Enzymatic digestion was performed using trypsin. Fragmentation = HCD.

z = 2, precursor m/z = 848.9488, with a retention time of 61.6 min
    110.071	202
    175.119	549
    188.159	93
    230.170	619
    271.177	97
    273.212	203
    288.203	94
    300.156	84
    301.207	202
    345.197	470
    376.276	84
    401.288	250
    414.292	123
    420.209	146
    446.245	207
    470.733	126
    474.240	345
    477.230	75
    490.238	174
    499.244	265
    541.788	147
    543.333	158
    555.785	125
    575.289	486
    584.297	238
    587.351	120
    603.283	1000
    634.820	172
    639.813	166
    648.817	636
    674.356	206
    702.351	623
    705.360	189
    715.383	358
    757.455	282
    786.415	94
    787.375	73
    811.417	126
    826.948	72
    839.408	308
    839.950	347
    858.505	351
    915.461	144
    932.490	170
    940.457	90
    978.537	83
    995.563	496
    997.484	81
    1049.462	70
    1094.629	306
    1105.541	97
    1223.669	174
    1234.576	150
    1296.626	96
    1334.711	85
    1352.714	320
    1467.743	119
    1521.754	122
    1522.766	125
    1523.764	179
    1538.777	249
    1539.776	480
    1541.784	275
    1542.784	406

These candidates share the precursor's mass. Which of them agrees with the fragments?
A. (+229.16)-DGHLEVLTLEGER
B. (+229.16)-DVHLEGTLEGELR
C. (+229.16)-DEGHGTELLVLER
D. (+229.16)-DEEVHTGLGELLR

Option D.

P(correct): 90%
Assignments: 110.071 is immonium H, 175.119 is y1, 230.170 is cleaved tag, 271.177 is y2-NH3, 288.203 is y2, 300.156 is internal LGE, 345.197 is b1, 401.288 is y3, 446.245 is a2, 470.733 is b6^2, 474.240 is b2, 490.238 is b7-H2O^2, 499.244 is b7^2, 555.785 is b8^2, 575.289 is a3, 584.297 is b9^2, 587.351 is y5, 603.283 is b3, 639.813 is b10-H2O^2, 648.817 is b10^2, 674.356 is a4, 702.351 is b4, 705.360 is b11^2, 757.455 is y7, 811.417 is a5, 839.408 is b5, 839.950 is precursor-H2O^2, 858.505 is y8, 940.457 is b6, 978.537 is y9-NH3, 995.563 is y9, 997.484 is b7, 1094.629 is y10, 1223.669 is y11, 1296.626 is b10, 1334.711 is y12-H2O, 1352.714 is y12